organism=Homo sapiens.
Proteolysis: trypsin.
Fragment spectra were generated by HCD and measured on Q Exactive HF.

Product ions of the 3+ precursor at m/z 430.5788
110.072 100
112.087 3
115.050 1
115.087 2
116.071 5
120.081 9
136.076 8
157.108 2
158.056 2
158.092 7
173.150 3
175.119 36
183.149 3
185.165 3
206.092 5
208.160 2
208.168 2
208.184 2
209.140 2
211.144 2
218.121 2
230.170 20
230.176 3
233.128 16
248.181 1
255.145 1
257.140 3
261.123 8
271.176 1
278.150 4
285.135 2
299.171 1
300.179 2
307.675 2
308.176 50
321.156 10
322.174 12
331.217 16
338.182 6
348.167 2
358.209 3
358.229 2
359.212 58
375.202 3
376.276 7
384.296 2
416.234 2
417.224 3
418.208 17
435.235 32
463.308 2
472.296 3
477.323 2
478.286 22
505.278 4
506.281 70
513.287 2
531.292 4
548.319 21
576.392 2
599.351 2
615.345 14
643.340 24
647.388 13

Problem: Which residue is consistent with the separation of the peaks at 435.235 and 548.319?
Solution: The match is leucine or isoleucine (L/I): gap 113.084, residue mass 113.084.

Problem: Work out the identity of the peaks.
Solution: y1 = 175.12; y2 = 338.18; y3 = 435.24; y3^2+ = 218.12; y4 = 548.32; y5 = 647.39; b1 = 359.21; b2 = 506.28; b3 = 643.34; b3^2+ = 322.17; y1-H2O = 157.11; y1-NH3 = 158.09; y2-NH3 = 321.16; y3-H2O = 417.22; y3-NH3 = 418.21; y4-NH3 = 531.29; a1 = 331.22; a2 = 478.29; a3 = 615.35; int. LP-CO = 183.15; int. LP = 211.14; int. PY-CO = 233.13; int. FH-CO = 257.14; int. PY = 261.12; int. FH = 285.14; imm. H = 110.07; imm. R-NH3 = 112.09; imm. F = 120.08; imm. Y = 136.08; tag ion = 230.17

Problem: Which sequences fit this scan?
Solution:
1) [TMT6plex]-EFHVLPYR: 0.99

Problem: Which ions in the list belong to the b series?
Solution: b1, b2 and b3.

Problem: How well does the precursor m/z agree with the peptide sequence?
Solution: A theoretical m/z of 430.5783 puts the error at +1.1 ppm.

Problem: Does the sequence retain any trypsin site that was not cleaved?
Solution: The peptide contains none.